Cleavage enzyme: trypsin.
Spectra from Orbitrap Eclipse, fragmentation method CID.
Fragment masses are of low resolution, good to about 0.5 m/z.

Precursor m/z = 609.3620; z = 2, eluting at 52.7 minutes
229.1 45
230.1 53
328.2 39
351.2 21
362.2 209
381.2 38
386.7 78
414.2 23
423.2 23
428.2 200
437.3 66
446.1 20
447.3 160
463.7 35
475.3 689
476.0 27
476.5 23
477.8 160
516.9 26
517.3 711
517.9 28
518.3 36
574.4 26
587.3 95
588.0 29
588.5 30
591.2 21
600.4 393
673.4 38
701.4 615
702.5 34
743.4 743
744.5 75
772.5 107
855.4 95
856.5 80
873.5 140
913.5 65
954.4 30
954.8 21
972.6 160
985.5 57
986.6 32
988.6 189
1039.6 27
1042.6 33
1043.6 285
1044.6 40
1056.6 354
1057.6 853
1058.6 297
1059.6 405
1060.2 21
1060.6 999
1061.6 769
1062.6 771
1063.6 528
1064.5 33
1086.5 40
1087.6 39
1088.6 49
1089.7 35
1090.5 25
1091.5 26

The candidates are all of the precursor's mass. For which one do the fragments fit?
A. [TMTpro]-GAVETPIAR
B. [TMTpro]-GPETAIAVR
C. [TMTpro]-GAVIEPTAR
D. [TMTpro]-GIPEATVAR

D, i.e. [TMTpro]-GIPEATVAR. Compare the matched b and y ions: 5 for A, 6 for B, 4 for C and 11 for D.

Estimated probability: 0.99
Identified fragments: 517.3 y5, 743.4 y7, 856.5 y8, 362.2 b1, 475.3 b2, 701.4 b4, 772.5 b5, 873.5 b6, 972.6 b7, 1043.6 b8, 229.1 y2-NH3, 328.2 y3-NH3, 428.2 y4-H2O, 855.4 b6-H2O, 447.3 a2, 673.4 a4, 600.4 precursor-H2O++, 702.5 b4 13C, 1044.6 b8 13C